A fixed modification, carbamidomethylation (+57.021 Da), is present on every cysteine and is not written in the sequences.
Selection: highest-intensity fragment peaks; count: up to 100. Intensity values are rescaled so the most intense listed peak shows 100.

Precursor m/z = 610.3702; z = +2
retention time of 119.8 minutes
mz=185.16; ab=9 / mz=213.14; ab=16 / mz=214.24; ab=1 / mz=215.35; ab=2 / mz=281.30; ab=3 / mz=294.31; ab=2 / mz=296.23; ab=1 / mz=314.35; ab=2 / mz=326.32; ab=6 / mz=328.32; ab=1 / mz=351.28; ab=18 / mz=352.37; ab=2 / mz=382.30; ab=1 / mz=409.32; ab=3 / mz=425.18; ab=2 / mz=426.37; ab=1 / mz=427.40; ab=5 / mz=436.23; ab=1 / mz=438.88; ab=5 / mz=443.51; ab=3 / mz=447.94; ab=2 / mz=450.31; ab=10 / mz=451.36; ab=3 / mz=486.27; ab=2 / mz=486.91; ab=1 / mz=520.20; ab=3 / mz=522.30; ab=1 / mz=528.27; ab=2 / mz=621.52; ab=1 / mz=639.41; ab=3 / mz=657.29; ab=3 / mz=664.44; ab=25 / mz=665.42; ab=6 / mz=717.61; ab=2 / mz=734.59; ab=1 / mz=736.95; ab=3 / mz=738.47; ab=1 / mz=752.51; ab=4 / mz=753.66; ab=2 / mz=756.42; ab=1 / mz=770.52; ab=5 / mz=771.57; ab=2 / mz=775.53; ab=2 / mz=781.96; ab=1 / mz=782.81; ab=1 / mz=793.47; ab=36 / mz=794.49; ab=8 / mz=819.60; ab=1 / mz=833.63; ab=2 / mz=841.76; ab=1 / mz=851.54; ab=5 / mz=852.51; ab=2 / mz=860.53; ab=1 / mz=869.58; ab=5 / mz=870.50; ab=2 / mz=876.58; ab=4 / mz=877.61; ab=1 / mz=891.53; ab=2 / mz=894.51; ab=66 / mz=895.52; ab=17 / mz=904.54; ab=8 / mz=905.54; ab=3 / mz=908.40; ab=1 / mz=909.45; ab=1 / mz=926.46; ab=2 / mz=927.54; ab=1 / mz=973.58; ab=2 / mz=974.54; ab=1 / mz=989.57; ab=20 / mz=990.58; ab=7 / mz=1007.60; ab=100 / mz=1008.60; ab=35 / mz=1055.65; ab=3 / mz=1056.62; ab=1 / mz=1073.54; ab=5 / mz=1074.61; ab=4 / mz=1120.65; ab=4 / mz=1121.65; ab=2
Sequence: VLLTETLVGFK
Conf.: 0.99
Could also be: -
Molecular formula: C58H98N12O16
Theoretical neutral mass: 1218.7224 Da
Bond coverage: 10 of 10
Observed mass: 1218.726 Da
Peak labels: 1007.60 y9, 894.51 y8, 793.47 y7, 1008.60 y9 13C, 664.44 y6, 989.57 y9-H2O, 351.28 y3, 895.52 y8 13C, 213.14 b2, 450.31 y4, 185.16 a2, 794.49 y7 13C, 326.32 b3, 665.42 y6 13C, 851.54 b8-H2O, 427.40 b4, 869.58 b8, 1073.54 b10, 770.52 b7, 752.51 b7-H2O, 876.58 y8-H2O, 1120.65 y10, 409.32 b4-H2O, 657.29 b6, 451.36 y4 13C, 639.41 b6-H2O, 1055.65 b10-H2O, 852.51 b8-H2O 13C, 926.46 b9, 775.53 y7-H2O, 870.50 b8 13C, 294.31 y2, 352.37 y3 13C, 771.57 b7 13C, 753.66 b7-H2O 13C, 1121.65 y10 13C, 1056.62 b10-H2O 13C, 877.61 y8-H2O 13C, 927.54 b9 13C

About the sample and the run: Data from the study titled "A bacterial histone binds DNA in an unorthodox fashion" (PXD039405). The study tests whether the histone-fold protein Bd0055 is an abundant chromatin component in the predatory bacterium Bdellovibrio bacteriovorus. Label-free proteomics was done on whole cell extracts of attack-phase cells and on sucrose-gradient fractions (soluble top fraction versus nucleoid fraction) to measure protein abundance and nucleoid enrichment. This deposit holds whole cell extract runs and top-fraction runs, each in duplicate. Experimental condition: organism: Bdellovibrio bacteriovorus; material: cells; extract: sucrose gradient top fraction (soluble cytosolic proteins); method: LTQ Orbitrap Velos, CID, 120 min stepped gradient. Digestion protease: trypsin. Fragmentation: CID. Low-resolution MS/MS; allow 0.5 m/z on fragment masses.